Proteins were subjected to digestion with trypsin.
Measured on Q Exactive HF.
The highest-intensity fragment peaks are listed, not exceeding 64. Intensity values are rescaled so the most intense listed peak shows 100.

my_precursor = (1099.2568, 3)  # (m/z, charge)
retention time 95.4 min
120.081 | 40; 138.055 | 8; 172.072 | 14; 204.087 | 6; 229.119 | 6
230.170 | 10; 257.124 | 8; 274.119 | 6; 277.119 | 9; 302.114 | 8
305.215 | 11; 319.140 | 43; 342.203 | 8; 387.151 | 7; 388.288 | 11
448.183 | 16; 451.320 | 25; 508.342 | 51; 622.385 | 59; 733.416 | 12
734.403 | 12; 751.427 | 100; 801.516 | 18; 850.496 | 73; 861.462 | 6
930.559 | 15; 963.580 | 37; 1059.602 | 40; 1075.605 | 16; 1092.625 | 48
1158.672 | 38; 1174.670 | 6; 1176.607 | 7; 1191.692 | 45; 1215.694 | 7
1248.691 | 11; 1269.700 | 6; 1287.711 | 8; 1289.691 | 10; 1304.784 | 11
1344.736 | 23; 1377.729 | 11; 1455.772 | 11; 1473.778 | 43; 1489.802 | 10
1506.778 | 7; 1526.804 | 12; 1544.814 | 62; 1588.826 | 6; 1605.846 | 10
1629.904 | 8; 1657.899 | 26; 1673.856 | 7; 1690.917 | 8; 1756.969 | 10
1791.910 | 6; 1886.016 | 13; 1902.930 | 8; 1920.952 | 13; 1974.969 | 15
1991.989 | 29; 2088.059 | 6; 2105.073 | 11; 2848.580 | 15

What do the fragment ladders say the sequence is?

The precursor ion at m/z 1099.2568 carries charge 3+, so its neutral mass is 3294.749 Da.

y ladder from the C-terminus, baseline water + proton = 19.018:
y1 451.320: +432.302 = K(+304.21)
y2 508.342: +57.022 = G
y3 622.385: +114.043 = N
y4 751.427: +129.042 = E
y5 850.496: +99.069 = V
y6 963.580: +113.084 = L/I
y7 1092.625: +129.045 = E
y8 1191.692: +99.067 = V
y9 1304.784: +113.092 = L/I
y ion 1690.917: +386.133 = unidentified residues
y ion 2848.580: +1157.663 = unidentified residues
The gap from the last y ion to the whole peptide (MH+) is 447.18, which corresponds to unidentified residues

b ladder from the N-terminus, baseline proton = 1.007:
b2 172.072: +171.065 = maybe G + N; order not shown
b3 319.140: +147.068 = F
b4 448.183: +129.043 = E
b ion 1248.691: +800.508 = unidentified residues
b ion 1377.729: +129.038 = E
b ion 1506.778: +129.049 = E
b ion 1605.846: +99.068 = V
b ion 1791.910: +186.064 = maybe W, or A + D, or E + G; order not shown
b ion 1920.952: +129.042 = E
b ion 1991.989: +71.037 = A
b ion 2105.073: +113.084 = L/I

That gives {171.065}FE{800.508}EEV{186.064}EALVELVENGK[TMTpro]; these steps do not settle the rest. I and L are not distinguished.

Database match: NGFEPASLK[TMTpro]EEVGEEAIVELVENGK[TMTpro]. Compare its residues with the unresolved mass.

NG weighs 171.064, for the gap of 171.065.
PASLK[TMTpro] weighs 800.508, for the gap of 800.508.
GE weighs 186.064, for the gap of 186.064.
Its calculated mass is 3294.748 Da, and the precursor gives 3294.749.

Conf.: 99%
Assignments:
- 751.427: y4
- 850.496: y5
- 622.385: y3
- 508.342: y2
- 1092.625: y7
- 1191.692: y8
- 319.140: b3
- 120.081: Imm-F
- 963.580: y6
- 1991.989: b16
- 451.320: y1
- 801.516: int. PASLK[TMTpro]
- 448.183: b4
- 1075.605: y7-NH3
- 2848.580: y21
- 930.559: int. PASLK[TMTpro]E
- 1974.969: b16-NH3
- 172.072: b2
- 1920.952: b15
- 734.403: y4-NH3
- 733.416: y4-H2O
- 1304.784: y9
- 1248.691: b9
- 1377.729: b10
- 2105.073: b17
- 305.215: whole tag
- 1605.846: b12
- 277.119: int. FE
- 302.114: b3-NH3
- 342.203: int. IVE
- 1902.930: b15-H2O
- 1690.917: y13
- 1506.778: b11
- 387.151: int. GEEA
- 1791.910: b14
- 2088.059: b17-NH3
- 1174.670: y8-NH3
- 229.119: int. EV
- 1588.826: b12-NH3